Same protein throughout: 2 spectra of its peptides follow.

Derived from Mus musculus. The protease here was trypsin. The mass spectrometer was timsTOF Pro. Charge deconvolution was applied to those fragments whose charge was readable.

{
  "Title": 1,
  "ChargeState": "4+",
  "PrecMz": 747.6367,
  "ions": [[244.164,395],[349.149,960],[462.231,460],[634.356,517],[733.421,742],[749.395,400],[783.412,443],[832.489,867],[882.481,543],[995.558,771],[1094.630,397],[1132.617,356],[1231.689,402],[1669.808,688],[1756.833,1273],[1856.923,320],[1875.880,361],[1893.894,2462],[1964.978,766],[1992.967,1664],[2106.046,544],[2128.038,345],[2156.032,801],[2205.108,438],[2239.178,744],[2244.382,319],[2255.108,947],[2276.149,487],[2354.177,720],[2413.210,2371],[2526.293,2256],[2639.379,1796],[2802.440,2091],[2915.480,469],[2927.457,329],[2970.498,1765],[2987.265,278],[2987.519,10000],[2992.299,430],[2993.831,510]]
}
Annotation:
| m/z | ion |
|---|---|
| 244.164 | y2+ +PK |
| 634.356 | y5+ +YLN |
| 733.421 | y6+ +V |
| 832.489 | y7+ +V |
| 1132.617 | y9+ +HY |
| 1669.808 | y15+ |
| 1756.833 | y16+ +S |
| 1893.894 | y17+ +H |
| 2106.046 | y19+ +LV |
| 2205.108 | y20+ +V |
| 2276.149 | y21+ +A |
| 2413.210 | y22+ +H |
| 2526.293 | y23+ +L |
| 2639.379 | y24+ +I |
| 2802.440 | y25+ +Y |
| 349.149 | b3+ +ANY |
| 462.231 | b4+ +I |
| 783.412 | b7+ +LHA |
| 882.481 | b8+ +V |
| 995.558 | b9+ +L |
| 1094.630 | b10+ +V |
| 1231.689 | b11+ +H |
| 1992.967 | b19+ |
| 2156.032 | b20+ +Y |
| 2255.108 | b21+ +V |
| 2354.177 | b22+ +V |
| 1875.880 | y17-H2O+ |
| 1964.978 | a19+ |
| 2128.038 | a20+ |
| 2987.519 | p+ |
Proposed peptide: ANYILHAVLVHSGDNHGGHYVVYLNPK, probability 99%

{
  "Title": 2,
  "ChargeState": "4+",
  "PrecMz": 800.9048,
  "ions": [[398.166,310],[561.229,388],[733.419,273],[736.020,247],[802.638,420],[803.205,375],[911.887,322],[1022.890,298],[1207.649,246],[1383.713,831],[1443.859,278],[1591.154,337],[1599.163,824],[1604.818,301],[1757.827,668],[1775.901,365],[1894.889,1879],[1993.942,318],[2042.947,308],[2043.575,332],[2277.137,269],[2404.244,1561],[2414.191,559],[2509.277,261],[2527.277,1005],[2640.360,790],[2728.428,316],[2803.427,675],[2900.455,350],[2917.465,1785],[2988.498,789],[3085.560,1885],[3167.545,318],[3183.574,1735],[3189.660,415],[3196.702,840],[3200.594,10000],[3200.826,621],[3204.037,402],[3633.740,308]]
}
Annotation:
| m/z | ion |
|---|---|
| 733.419 | y6+ |
| 1383.713 | y12+ |
| 1757.827 | y16+ |
| 1894.889 | y17+ +H |
| 1993.942 | y18+ +V |
| 2277.137 | y21+ +AVL |
| 2414.191 | y22+ +H |
| 2527.277 | y23+ +L |
| 2640.360 | y24+ +I |
| 2803.427 | y25+ +Y |
| 2917.465 | y26+ +N |
| 2988.498 | y27+ +A |
| 3085.560 | y28+ +P |
| 398.166 | b4+ |
| 561.229 | b5+ +Y |
| 1207.649 | b11+ |
| 736.020 | b21+++ |
| 2509.277 | y23-H2O+ |
| 2900.455 | y26-NH3+ |
| 3200.594 | p+ |
Proposed peptide: DPANYILHAVLVHSGDN[Deamidated]HGGHYVVYLNPK, probability 90%

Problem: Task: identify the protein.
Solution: Ubiquitin carboxyl-terminal hydrolase 7 (Usp7, Q6A4J8).

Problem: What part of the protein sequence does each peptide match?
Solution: DPANYILHAVLVHSGDNHGGHYVVYLNPK (445-473), ANYILHAVLVHSGDNHGGHYVVYLNPK (447-473).

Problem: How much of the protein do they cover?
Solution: A total of 29 of 1103 residues (3%).